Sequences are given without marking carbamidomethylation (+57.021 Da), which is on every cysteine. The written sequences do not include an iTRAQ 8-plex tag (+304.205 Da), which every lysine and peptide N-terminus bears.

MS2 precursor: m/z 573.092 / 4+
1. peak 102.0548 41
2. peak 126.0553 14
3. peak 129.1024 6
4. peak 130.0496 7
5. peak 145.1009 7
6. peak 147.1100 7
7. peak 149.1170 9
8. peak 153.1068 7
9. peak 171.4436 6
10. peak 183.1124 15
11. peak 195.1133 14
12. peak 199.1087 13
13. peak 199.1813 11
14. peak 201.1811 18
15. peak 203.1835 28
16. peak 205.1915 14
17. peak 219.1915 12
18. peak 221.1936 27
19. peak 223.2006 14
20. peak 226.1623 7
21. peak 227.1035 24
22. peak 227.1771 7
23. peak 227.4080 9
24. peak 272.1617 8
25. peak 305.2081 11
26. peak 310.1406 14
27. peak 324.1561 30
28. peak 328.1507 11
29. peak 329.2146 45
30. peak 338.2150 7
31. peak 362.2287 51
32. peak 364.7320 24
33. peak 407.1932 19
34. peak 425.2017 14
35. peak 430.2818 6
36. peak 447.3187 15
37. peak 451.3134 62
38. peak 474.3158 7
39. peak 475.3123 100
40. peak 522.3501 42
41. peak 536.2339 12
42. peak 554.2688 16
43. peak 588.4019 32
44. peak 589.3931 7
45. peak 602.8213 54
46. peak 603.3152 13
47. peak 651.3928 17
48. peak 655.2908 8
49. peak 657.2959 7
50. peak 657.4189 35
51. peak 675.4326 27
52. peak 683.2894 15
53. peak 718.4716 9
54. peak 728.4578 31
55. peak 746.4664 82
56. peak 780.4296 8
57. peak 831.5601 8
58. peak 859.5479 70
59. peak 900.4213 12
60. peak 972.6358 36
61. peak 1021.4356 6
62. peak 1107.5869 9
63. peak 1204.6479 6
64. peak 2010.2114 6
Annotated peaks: 451.31 y1; 226.16 y1++; 522.35 y2; 651.39 y3; 780.43 y4; 1107.59 y7; 1204.65 y8; 602.82 y8++; 362.23 b1; 475.31 b2; 588.40 b3; 675.43 b4; 746.47 b5; 859.55 b6; 972.64 b7; 657.42 b4-H2O; 728.46 b5-H2O; 447.32 a2; 718.47 a5; 831.56 a6; 195.11 internal PP; 324.16 internal PPE; 328.15 internal PET; 425.20 internal PPET; 102.05 imm(E); 305.21 cleaved tag
Peptide: GIISALLLPPETEEAK
Probability correct: 99%
Modifications: only the fixed ones
Formula: C90[13C]14H177N23[15N]2O31
Intensity explained: 63%
Bonds covered: 13 of 15
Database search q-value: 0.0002
Residues whose order the peaks leave open: P10-T12

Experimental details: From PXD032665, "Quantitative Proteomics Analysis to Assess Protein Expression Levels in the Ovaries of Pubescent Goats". The sample is from Capra hircus. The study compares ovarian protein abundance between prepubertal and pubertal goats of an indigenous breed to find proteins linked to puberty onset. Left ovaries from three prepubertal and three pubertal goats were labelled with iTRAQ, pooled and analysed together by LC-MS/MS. Recorded for this sample: strain: Anhui white goat; material: ovary; itraq mix: prepubertal and pubertal ovaries. Digested with trypsin. MS used: Q Exactive HF.